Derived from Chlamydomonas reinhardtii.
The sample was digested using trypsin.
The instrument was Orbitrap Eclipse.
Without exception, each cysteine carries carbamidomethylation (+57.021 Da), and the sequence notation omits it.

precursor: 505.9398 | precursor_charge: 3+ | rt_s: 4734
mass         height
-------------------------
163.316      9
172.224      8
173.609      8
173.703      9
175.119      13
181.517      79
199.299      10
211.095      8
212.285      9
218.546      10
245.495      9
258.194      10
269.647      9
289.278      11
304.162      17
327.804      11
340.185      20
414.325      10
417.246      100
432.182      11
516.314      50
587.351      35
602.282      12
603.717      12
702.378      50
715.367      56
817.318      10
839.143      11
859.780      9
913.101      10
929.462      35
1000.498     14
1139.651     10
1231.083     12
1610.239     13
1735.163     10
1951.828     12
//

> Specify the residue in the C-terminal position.
R (arginine).

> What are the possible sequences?
1. LPELFDVDAVIER [secure]

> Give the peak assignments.
417.246 y3+
715.367 b6+
516.314 y4+
702.378 y6+
587.351 y5+
929.462 b8+
340.185 b3+
304.162 y2+
1000.498 b9+
175.119 y1+
602.282 int. PELFD